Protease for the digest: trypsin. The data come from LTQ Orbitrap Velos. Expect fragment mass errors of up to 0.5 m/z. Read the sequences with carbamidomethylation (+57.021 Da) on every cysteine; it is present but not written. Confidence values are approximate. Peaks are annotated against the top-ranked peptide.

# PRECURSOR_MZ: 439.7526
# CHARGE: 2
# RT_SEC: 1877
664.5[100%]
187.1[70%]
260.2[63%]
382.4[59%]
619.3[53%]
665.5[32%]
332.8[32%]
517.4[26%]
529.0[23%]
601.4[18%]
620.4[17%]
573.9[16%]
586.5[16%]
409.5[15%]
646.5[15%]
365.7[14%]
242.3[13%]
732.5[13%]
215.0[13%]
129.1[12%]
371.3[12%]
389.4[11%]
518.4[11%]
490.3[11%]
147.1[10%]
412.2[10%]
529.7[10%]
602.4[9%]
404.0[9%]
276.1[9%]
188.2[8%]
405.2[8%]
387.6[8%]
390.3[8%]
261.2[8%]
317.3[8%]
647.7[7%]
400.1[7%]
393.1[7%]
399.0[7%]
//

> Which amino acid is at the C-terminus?
Lysine (K).

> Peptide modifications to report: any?
No, nothing to report.

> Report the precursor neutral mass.
Using (m/z − 1.00728) × 2, the mass is 877.491 Da.

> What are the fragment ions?
147.1 [y1 +K]; 260.2 [y2 +L]; 389.4 [y3 +E]; 517.4 [y4 +K]; 664.5 [y5 +F]; 332.8 [y5²⁺]; 382.4 [y6²⁺ +V]; 215.0 [b2 +DV]; 490.3 [b4 +FK]; 619.3 [b5 +E]; 732.5 [b6 +L]; 129.1 [y1-H2O]; 242.3 [y2-H2O]; 371.3 [y3-H2O]; 601.4 [b5-H2O]; 187.1 [a2]; 518.4 [y4 13C]; 602.4 [b5-H2O 13C]; 620.4 [b5 13C]; 665.5 [y5 13C]

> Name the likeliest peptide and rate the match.
DVFKELK [firm, 99%]

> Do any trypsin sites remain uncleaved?
Total missed: 1 (after K4).

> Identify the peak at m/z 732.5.
Assignment for m/z 732.5: b6, i.e. the first 6 residues (DVFKEL), charge 1+.

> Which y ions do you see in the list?
y1, y2, y3, y4, y5 and y6.

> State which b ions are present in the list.
b2, b4, b5 and b6.